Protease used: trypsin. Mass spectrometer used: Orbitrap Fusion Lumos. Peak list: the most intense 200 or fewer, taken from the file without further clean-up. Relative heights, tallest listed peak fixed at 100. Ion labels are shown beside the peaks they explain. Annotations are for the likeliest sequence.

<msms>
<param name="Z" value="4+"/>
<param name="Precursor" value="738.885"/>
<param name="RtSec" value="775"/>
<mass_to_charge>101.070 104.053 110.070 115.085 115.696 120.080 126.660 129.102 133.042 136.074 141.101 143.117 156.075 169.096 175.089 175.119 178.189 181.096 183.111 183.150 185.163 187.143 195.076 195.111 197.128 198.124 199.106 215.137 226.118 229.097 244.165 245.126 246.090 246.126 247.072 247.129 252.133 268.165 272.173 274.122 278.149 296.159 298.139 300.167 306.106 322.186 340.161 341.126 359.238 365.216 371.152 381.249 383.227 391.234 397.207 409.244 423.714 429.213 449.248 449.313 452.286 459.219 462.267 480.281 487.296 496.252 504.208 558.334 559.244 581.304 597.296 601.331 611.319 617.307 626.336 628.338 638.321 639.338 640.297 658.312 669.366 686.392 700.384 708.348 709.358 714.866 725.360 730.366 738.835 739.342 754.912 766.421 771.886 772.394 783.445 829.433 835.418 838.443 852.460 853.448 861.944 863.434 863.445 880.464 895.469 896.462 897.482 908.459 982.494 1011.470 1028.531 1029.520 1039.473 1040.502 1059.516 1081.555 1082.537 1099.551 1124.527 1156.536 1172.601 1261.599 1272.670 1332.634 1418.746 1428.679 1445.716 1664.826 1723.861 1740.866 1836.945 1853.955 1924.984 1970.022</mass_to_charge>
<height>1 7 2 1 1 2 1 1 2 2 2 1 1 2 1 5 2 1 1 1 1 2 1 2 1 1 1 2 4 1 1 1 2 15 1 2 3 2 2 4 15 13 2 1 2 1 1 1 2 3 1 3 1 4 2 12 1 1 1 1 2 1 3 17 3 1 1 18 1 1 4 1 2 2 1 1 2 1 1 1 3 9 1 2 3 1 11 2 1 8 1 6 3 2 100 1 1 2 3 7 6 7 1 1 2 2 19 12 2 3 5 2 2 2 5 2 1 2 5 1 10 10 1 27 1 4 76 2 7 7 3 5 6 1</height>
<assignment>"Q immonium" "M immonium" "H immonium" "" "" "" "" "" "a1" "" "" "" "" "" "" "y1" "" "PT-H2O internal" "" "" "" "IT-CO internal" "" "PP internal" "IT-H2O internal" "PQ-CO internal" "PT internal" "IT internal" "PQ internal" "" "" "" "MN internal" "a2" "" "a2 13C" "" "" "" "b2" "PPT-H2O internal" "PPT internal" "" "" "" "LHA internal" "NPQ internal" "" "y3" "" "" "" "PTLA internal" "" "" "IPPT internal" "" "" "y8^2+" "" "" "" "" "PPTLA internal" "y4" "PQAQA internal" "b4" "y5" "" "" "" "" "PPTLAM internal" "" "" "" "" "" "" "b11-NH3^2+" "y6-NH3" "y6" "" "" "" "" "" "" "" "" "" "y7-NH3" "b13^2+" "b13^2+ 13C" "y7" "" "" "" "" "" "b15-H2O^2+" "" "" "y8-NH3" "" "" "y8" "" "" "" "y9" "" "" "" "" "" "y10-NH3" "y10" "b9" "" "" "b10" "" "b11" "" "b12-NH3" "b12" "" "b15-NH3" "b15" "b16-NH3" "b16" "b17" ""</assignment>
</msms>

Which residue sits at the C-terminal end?
Arginine [R].

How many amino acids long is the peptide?
Number of residues: 26.

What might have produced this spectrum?
C[Carbamidomethyl]ITELEQHLHAIPPTLAMNPQAQALR 0.99

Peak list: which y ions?
y1, y3, y4, y5, y6, y7, y8, y9 and y10.